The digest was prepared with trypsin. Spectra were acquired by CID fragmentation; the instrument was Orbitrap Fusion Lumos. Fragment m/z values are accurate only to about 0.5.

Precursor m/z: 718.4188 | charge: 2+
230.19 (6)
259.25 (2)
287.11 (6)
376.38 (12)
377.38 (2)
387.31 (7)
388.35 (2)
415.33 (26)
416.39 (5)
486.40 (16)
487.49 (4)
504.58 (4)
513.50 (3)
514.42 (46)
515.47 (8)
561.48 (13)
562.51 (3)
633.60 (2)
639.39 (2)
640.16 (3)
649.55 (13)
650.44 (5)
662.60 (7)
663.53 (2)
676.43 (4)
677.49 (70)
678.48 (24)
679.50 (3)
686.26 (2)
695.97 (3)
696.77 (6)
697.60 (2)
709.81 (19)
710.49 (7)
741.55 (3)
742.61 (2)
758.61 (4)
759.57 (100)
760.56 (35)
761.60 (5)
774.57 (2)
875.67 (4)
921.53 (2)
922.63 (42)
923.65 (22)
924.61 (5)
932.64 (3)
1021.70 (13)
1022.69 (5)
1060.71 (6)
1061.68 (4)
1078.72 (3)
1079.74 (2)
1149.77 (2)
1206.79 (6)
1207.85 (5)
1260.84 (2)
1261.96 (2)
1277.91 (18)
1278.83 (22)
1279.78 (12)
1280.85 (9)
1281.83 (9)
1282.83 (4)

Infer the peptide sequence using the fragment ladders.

For the precursor at m/z 718.4188 in charge state 2+, the neutral mass is 1434.823 Da.

We read the y series from the C-terminus, starting from water plus a proton (19.018):
y1 376.38: +357.36 = K(+229.16)
y2 504.58: +128.20 = Q
y3 561.48: +56.90 = G
y4 662.60: +101.12 = T
y5 759.57: +96.97 = P
y6 922.63: +163.06 = Y
y7 1021.70: +99.07 = V
y8 1149.77: +128.07 = Q
Gap between the last y ion and the whole peptide (MH+): 286.06 = G with the terminal +229.16

We read the b series from the N-terminus, starting from a proton (1.007):
b2 415.33: +414.32 = maybe A + N, or G + Q, after taking off the terminal +229.16; order not shown
b3 514.42: +99.09 = V
b4 677.49: +163.07 = Y
b5 774.57: +97.08 = P
b6 875.67: +101.10 = T
b7 932.64: +56.97 = G
b8 1060.71: +128.07 = Q
Interval from the last b ion to the full peptide (MH+ less H2O): 357.11 = K(+229.16)

Peptide matched to the spectrum: (+229.16)-GQVYPTGQK(+229.16), computed mass 1434.824 Da.

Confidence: high
Peak labels: a1 = 259.25, y1 = 376.38, y1 M+1 = 377.38, a2 = 387.31, b2 = 415.33, b2 M+1 = 416.39, a3 or y2-18 = 486.40, y2 = 504.58, b3 = 514.42, b3 M+1 = 515.47, y3 = 561.48, y3 M+1 = 562.51, a4 = 649.55, y4 = 662.60, y4 M+1 = 663.53, b4 = 677.49, b4 M+1 = 678.48, precursor-18^2+ = 709.81, y5-18 = 741.55, y5 = 759.57, y5 M+1 = 760.56, b5 = 774.57, b6 = 875.67, y6 = 922.63, y6 M+1 = 923.65, b7 = 932.64, y7 = 1021.70, y7 M+1 = 1022.69, b8 = 1060.71, b8 M+1 = 1061.68, y8 = 1149.77